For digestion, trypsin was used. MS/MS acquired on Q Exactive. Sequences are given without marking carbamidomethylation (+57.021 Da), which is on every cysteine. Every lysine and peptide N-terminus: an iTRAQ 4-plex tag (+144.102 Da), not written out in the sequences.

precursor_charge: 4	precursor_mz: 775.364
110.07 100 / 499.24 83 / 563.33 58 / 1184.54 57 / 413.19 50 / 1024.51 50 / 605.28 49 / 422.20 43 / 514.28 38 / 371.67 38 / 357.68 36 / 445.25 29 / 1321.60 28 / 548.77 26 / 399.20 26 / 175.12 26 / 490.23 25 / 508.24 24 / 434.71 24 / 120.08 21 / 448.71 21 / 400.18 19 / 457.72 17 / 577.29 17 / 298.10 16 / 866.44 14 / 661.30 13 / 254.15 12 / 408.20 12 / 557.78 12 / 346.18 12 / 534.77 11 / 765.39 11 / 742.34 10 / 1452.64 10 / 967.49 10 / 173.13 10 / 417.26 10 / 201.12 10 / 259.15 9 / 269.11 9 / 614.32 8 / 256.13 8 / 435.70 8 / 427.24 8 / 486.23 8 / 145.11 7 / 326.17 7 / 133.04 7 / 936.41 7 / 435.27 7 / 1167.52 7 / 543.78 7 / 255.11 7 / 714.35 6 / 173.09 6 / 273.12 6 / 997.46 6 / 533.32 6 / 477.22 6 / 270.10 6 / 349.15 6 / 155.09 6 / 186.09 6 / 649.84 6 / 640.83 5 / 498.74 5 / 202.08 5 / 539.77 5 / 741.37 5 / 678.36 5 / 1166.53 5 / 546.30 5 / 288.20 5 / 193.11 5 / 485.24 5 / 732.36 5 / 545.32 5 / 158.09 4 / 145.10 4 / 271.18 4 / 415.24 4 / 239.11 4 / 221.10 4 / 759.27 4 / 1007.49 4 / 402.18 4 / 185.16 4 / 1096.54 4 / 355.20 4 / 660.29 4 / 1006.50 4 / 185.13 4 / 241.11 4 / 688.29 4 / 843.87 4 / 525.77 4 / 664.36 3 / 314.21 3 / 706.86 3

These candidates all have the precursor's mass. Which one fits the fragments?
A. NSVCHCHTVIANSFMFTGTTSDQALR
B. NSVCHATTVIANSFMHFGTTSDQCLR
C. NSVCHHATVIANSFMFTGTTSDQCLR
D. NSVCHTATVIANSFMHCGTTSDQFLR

Candidate D: NSVCHTATVIANSFMHCGTTSDQFLR.

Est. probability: 99%
Peak annotations: immonium H (110.07) | immonium F (120.08) | immonium C(cam) (133.04) | int TA-CO (145.10) | whole tag (145.11) | y1-NH3 (158.09) | int TA (173.09) | int TV-CO (173.13) | y1 (175.12) | int IA (185.13) | int AN (186.09) | int TV (201.12) | int NS (202.08) | int HT-H2O (221.10) | int HT (239.11) | int MH-CO (241.11) | int ANS-H2O (255.11) | b1 (259.15) | int MH (269.11) | int CH-CO (270.10) | y2-NH3 (271.18) | int ANS (273.12) | y2 (288.20) | int CH (298.10) | int TVI (314.21) | b2 (346.18) | int NSF (349.15) | b5++ (371.67) | b6-H2O++ (413.19) | a3 (417.26) | b6++ (422.20) | b3-H2O (427.24) | y3 (435.27) | b3 (445.25) | b7-H2O++ (448.71) | b7++ (457.72) | b8-H2O++ (499.24) | b8++ (508.24) | y4-H2O (545.32) | y4-NH3 (546.30) | b9-H2O++ (548.77) | b9++ (557.78) | y4 (563.33) | a4 (577.29) | b4 (605.28) | b10++ (614.32) | b11-H2O++ (640.83) | b11++ (649.84) | y11++ (661.30) | y5 (678.36) | b12++ (706.86) | a5 (714.35) | b13-H2O++ (741.37) | b5 (742.34) | y6 (765.39) | y14++ (843.87) | y7 (866.44) | y16++ (936.41) | y8 (967.49) | b8-H2O (997.46) | y9-H2O (1006.50) | y9 (1024.51) | b9-H2O (1096.54) | y10-H2O (1166.53) | y10 (1184.54) | y11 (1321.60) | y12 (1452.64)